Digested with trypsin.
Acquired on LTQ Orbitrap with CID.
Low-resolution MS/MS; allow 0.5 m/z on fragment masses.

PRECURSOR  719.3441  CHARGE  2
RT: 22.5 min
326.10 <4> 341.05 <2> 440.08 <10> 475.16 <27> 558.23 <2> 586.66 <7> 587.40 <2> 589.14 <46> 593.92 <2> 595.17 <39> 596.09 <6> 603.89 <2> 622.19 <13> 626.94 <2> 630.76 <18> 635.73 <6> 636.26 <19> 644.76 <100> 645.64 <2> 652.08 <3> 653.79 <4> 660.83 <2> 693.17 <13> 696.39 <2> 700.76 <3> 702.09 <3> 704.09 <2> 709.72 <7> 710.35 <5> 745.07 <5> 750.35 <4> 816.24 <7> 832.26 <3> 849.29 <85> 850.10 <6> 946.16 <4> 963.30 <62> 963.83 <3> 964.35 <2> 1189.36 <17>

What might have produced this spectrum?
1. VGDHNVAGVNPEVM (prob. 99%)

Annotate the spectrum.
b13^2 (644.76), b9 (849.29), b10 (963.30), y5 (589.14), b12^2 (595.17), y4 (475.16), b13-NH3^2 or b13-H2O^2 (636.26), b12 (1189.36), b7 (693.17), b6 (622.19), y8 (816.24), b9 isotope (850.10), prec-H2O^2 (710.35), b8 (750.35), b9-NH3 (832.26)